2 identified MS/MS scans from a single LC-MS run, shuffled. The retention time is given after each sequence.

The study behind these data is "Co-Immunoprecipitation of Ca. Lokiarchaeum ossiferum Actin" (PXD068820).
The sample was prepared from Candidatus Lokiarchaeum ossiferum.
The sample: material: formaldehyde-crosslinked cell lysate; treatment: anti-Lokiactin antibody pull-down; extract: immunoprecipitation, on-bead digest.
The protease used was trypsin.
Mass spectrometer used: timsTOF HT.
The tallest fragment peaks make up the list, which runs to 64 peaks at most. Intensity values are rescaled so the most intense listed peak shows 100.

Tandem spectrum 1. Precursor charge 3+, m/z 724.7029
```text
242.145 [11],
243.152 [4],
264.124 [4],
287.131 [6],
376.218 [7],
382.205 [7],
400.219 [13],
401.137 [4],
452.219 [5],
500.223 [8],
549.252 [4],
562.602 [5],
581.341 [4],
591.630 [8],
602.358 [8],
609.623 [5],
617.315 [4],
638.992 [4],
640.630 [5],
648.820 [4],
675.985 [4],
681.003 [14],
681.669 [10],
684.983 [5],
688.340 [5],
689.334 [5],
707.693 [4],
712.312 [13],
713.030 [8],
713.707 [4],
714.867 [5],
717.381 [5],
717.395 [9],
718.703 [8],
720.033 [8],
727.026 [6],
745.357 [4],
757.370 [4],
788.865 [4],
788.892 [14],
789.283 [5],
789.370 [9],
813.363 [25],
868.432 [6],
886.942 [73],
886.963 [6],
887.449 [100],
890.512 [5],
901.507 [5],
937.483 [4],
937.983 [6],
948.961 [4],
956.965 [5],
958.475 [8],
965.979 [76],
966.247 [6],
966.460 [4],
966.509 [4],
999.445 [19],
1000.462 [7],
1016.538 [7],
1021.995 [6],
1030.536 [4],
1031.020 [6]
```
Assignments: 602.36 y5, 717.40 y6 +D, 901.51 y8 +AI, 1016.54 y9 +D, 689.33 y12(2+) +MTE, 788.89 y14(2+) +AQ, 886.94 y16(2+) +PV, 937.48 y17(2+) +T, 965.98 y18(2+) +G, 242.15 b2 +LQ, 400.22 b4 +GT, 956.97 b18(2+), 382.21 b4-H2O, 718.70 precursor-H2O(3+), 887.45 y16(2+) iso1, 937.98 y17(2+) iso1
Candidate peptides:
1. LQGTPVAQMTEDAIDGERLK: 0.99
Elution time: 46.3 minutes

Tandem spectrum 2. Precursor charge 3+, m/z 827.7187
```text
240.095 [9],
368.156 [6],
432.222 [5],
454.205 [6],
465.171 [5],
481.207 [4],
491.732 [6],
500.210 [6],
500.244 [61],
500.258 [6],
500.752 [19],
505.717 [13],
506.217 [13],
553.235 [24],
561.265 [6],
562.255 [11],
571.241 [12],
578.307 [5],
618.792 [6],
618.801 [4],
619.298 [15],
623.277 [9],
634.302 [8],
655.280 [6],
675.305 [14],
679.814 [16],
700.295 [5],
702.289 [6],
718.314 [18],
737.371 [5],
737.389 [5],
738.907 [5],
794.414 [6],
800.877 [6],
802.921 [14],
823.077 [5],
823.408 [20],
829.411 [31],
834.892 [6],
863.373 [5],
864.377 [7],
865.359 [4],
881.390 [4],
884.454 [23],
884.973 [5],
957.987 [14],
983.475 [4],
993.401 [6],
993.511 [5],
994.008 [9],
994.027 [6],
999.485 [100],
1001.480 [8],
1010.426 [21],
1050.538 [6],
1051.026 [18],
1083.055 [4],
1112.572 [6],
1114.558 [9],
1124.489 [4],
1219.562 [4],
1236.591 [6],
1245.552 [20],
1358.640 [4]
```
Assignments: 432.22 y3 +EQR, 561.27 y4 +E, 675.31 y5 +N, 999.49 y8 +PNL, 500.24 y8(2+), 1245.55 y10 +N(deam)M, 623.28 y10(2+), 1358.64 y11 +L, 679.81 y11(2+), 800.88 y13(2+) +EI, 500.21 b4, 571.24 b5 +A, 718.31 b6 +F, 881.39 b7 +Y, 1010.43 b8 +E, 1236.59 b10 +IL, 491.73 y8-NH3(2+), 240.10 b2-H2O, 368.16 b3-H2O, 553.24 b5-H2O, 700.30 b6-H2O, 863.37 b7-H2O, 993.40 b8-NH3, 1219.56 b10-NH3
Candidate peptides:
1. EQQNAFYEILN(deam)MPNLNEEQR: 0.90
Elution time: 57.5 minutes